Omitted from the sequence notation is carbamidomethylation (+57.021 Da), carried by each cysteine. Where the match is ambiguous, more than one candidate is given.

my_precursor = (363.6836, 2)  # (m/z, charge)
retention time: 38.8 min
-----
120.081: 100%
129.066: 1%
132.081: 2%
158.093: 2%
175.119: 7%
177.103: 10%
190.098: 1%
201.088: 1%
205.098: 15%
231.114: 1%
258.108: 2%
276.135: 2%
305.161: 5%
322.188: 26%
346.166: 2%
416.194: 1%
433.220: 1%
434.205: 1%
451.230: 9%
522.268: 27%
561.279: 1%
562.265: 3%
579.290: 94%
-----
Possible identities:
- FGAEFR (prob. 99%)
Elemental formula: C34H47N9O9 | Calculated monoisotopic mass: 725.3497 Da | Precursor mass error: +4.1 ppm
Marked peaks:
ion	m/z
immonium F	120.081
GA internal	129.066
y1-NH3	158.093
y1	175.119
a2	177.103
AE internal	201.088
b2	205.098
GAE internal	258.108
b3	276.135
y2-NH3	305.161
y2	322.188
y3-H2O	433.220
y3-NH3	434.205
y3	451.230
y4	522.268
y5-H2O	561.279
y5-NH3	562.265
y5	579.290

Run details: Species of origin: Homo sapiens. Proteolysis was carried out with trypsin. Fragmentation type: HCD.